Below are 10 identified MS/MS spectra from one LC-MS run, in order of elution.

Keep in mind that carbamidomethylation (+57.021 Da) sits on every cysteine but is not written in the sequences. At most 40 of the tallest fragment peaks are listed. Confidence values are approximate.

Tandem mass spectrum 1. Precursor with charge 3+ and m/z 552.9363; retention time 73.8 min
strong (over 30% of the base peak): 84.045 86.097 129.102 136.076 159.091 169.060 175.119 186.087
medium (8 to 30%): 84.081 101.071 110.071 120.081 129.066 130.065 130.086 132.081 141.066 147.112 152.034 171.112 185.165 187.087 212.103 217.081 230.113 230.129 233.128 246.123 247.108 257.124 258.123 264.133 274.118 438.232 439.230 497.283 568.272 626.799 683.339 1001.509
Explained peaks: 86.097 = immonium L/I; 136.076 = immonium Y; 84.045 = immonium E-H2O; 175.119 = y1; 626.799 = y11^2+; 568.272 = y4; 683.339 = y12^2+; 101.071 = a1; 264.133 = a2; 274.118 = b2-H2O; 439.230 = y3
Match: QYLGDREGAVETYR
Chance of being right: 90%
Not ruled out: none found

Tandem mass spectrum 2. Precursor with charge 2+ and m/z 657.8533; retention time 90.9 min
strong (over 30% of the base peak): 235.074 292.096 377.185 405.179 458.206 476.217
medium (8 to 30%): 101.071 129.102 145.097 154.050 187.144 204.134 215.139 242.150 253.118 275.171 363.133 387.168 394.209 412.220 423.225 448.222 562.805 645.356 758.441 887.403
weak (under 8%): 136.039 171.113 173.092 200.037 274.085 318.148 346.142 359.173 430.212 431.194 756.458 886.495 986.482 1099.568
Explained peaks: 101.071 = immonium Q; 204.134 = y2; 145.097 = a2; 645.356 = y6; 275.171 = y3; 562.805 = y10-H2O^2+; 129.102 = y1-H2O; 758.441 = y7; 173.092 = b2; 886.495 = y8
Match: TAQQQIEQLAGK
Chance of being right: 90%
Not ruled out: none found

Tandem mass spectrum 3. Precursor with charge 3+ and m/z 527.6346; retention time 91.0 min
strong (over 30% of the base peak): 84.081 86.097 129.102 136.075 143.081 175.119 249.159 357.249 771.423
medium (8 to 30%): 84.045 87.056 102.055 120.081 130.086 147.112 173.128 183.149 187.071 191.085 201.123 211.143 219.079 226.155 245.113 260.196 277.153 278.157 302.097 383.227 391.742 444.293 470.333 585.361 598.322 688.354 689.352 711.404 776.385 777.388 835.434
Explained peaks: 86.097 = immonium L/I; 84.081 = immonium K-NH3; 357.249 = y3; 129.102 = y1-H2O; 771.423 = y7; 147.112 = y1; 711.404 = b6; 470.333 = y4; 130.086 = y1-NH3; 260.196 = y2; 302.097 = int. GED; 585.361 = y5; 102.055 = immonium E; 84.045 = immonium E-H2O; 598.322 = b5; 226.155 = b2
Match: KPKEDLVGEDLPLK
Chance of being right: 99%
Not ruled out: none found

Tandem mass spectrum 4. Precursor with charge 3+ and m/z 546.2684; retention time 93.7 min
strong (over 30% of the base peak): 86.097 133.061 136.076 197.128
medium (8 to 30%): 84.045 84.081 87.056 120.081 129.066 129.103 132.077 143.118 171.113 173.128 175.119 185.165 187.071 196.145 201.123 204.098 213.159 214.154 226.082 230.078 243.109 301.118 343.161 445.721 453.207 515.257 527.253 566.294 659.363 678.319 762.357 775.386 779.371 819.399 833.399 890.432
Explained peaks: 86.097 = immonium L/I; 136.076 = immonium Y; 214.154 = a2; 87.056 = immonium N; 84.045 = immonium Q-NH3; 890.432 = y7; 819.399 = y6; 527.253 = y8^2+; 84.081 = immonium K-NH3; 445.721 = y7^2+; 129.103 = y1-H2O; 566.294 = b5-H2O; 343.161 = int. IND; 453.207 = b4-H2O; 659.363 = y5
Match: QINDLYACVRPCK
Chance of being right: 90%
Not ruled out: none found

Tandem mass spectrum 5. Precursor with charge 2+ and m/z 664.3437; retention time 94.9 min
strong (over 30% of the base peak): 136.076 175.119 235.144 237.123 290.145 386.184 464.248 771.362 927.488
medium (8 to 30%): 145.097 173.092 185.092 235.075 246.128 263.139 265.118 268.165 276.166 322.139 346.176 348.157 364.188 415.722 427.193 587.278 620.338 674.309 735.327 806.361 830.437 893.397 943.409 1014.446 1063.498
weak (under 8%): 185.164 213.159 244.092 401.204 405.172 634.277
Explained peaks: 464.248 = y9^2+; 927.488 = y9; 175.119 = y1; 830.437 = y8; 173.092 = b2; 268.165 = b3-H2O; 415.722 = y8^2+; 145.097 = a2; 401.204 = b4
Match: ATIDPPTADVTAR
Chance of being right: 90%
Not ruled out: none found
Likely co-fragmented peptide: TYGLSATGDADTR (2+), giving 265.118 = b2; 276.166 = y2; 322.139 = b3; 634.277 = y6; 735.327 = y7; 806.361 = y8; 893.397 = y9; 1063.498 = y11

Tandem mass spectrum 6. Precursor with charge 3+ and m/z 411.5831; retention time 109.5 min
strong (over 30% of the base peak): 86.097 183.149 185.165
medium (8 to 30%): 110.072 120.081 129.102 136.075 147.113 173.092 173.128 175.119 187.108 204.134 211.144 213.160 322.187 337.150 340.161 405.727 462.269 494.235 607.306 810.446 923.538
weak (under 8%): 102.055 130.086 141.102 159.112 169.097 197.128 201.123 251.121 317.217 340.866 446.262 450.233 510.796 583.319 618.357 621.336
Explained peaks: 86.097 = immonium L/I; 185.165 = a2; 183.149 = int. IP-CO; 810.446 = y8; 129.102 = y1-H2O; 187.108 = y2-NH3; 405.727 = y8^2+; 110.072 = immonium H; 147.113 = y1; 211.144 = int. IP; 213.160 = b2; 204.134 = y2; 923.538 = y9; 462.269 = y9^2+; 340.866 = y10^3+; 510.796 = y10^2+; 583.319 = y5; 130.086 = y1-NH3; 446.262 = y4; 317.217 = y3; 159.112 = y3^2+; 102.055 = immonium E
Match: VIPLGGLHEIGK
Chance of being right: 99%
Not ruled out: none found

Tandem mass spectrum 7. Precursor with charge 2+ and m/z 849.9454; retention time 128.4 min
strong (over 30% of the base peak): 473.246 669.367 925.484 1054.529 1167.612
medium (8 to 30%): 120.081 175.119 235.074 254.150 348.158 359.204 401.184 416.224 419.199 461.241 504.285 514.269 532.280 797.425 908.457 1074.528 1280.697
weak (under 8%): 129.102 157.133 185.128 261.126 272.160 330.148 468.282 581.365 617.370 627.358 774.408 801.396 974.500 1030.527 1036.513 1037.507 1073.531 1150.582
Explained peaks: 669.367 = y7; 1054.529 = y10; 1167.612 = y11; 473.246 = y5; 925.484 = y9; 797.425 = y8; 348.158 = int. LSM(ox); 416.224 = y4; 1280.697 = y12; 532.280 = b5; 401.184 = b4-H2O; 235.074 = int. SM(ox); 504.285 = a5; 419.199 = b4; 175.119 = y1; 359.204 = y3; 514.269 = b5-H2O; 908.457 = y9-NH3; 254.150 = b3-H2O; 461.241 = int. LSM(ox)L; 272.160 = b3; 185.128 = b2; 468.282 = b5-CH4SO; 581.365 = b6-CH4SO; 774.408 = b7; 330.148 = int. LSM(ox)-H2O; 157.133 = a2; 1030.527 = b9; 1037.507 = y10-NH3; 1036.513 = y10-H2O; 627.358 = b6-H2O; 1150.582 = y11-NH3; 261.126 = int. M(ox)L
Match: ALSM(ox)LLEQQPVGGPSR
Chance of being right: 99%
Not ruled out: none found

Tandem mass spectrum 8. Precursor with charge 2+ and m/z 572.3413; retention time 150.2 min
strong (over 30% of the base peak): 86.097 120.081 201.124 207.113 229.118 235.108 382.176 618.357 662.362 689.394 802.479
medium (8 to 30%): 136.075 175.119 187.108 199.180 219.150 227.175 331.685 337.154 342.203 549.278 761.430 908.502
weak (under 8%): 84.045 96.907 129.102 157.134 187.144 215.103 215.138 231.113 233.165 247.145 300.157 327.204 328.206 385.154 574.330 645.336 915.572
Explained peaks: 86.097 = immonium L/I; 229.118 = b2; 689.394 = y7; 201.124 = a2; 618.357 = y6; 802.479 = y8; 342.203 = b3; 175.119 = y1
Match: DLILAGATTLR
Chance of being right: 99%
Not ruled out: none found

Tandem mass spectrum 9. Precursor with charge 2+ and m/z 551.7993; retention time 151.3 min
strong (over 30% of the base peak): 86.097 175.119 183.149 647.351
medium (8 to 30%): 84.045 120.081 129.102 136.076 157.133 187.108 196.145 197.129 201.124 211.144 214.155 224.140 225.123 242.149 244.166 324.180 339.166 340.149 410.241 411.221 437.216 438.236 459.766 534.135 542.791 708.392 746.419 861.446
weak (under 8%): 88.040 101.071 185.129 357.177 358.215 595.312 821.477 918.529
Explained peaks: 647.351 = y5; 86.097 = immonium L/I; 175.119 = y1; 183.149 = int. PL-CO; 861.446 = y7; 214.155 = a2; 120.081 = immonium F; 339.166 = b3-H2O; 211.144 = int. PL; 542.791 = precursor-H2O^2+; 197.129 = int. VP; 84.045 = immonium Q-NH3; 340.149 = b3-NH3; 746.419 = y6; 224.140 = b2-H2O; 225.123 = b2-NH3; 324.180 = y5^2+; 437.216 = y3; 242.149 = b2; 438.236 = b4-H2O; 101.071 = a1; 357.177 = b3; 88.040 = immonium D; 358.215 = int. PLF
Match: QLDVPLFDR
Chance of being right: 99%
Not ruled out: none found

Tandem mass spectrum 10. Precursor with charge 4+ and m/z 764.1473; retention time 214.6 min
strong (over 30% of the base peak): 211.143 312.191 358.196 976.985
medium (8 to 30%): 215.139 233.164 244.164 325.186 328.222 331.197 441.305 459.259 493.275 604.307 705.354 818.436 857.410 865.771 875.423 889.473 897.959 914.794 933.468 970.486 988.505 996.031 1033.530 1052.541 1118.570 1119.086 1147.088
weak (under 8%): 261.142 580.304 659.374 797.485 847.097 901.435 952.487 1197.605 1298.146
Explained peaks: 976.985 = y17^2+; 211.143 = int. PI; 312.191 = b3; 1033.530 = y18^2+; 705.354 = y6; 875.423 = b10; 889.473 = y8; 988.505 = b11; 818.436 = y7; 914.794 = y26^3+; 1052.541 = y9; 244.164 = y2; 933.468 = y16^2+; 459.259 = b4; 1147.088 = y21^2+; 865.771 = y25^3+; 215.139 = int. IT; 857.410 = b10-H2O; 897.959 = y15^2+; 331.197 = y3; 604.307 = y5; 1118.570 = b22^2+; 1298.146 = y25^2+; 1197.605 = y22^2+; 952.487 = y27^3+
Match: TPIFGGSTGGLLSAAEREEKYAITWSSPK
Chance of being right: 99%
Not ruled out: none found

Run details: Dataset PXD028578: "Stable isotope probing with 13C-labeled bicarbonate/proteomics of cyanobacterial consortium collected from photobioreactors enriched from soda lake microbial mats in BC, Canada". Sample source (organism): Phormidium sp. OSCR. Sample conditions: material: cell pellet; treatment: 13C-bicarbonate (2% 13C); setting: stirred photobioreactor, 16:8 h light:dark. Protein digestion was performed with trypsin. Tandem mass spectra were obtained on Q Exactive by means of HCD fragmentation.